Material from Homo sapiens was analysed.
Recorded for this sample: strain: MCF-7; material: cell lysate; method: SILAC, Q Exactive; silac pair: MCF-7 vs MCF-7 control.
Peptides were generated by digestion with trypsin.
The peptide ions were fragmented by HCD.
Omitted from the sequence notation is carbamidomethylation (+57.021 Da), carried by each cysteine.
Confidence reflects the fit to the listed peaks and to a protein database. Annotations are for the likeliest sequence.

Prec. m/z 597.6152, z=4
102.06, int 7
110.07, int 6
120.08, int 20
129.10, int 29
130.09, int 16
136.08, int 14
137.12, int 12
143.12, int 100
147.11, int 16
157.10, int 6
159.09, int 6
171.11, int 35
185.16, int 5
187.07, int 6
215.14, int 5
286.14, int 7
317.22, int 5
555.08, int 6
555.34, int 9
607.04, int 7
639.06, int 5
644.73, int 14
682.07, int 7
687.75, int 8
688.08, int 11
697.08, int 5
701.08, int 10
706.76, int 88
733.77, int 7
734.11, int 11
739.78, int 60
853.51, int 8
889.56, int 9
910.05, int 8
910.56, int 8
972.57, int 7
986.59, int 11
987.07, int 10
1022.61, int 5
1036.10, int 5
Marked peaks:
102.06,imm(E)
120.08,imm(F)
129.10,y1-H2O
130.09,y1-NH3
143.12,a2
147.11,y1
157.10,internal VG
171.11,b2
187.07,internal GE
286.14,internal VGE
317.22,y3
555.08,y19++++
555.34,y19++++ iso1
607.04,y15+++
644.73,y16+++
687.75,y17+++
688.08,y17+++ iso1
706.76,y18+++
739.78,y19+++
853.51,y14++
889.56,y8
910.05,y15++
986.59,b17++
1022.61,y17-NH3++
1036.10,b18++
Top candidate: GLVGEIIKRFEQKGFRLVGLK
ID confidence: high, 99%
Theoretical neutral mass: 2386.4213 Da
Explained intensity: 81%
Protein match: Nucleoside diphosphate kinase A (NME1, P15531)
Species: Homo sapiens
Observed mass: 2386.432 Da
Stretches of unproven order: G1-L2, K8-K13, G14-L17, G19-L20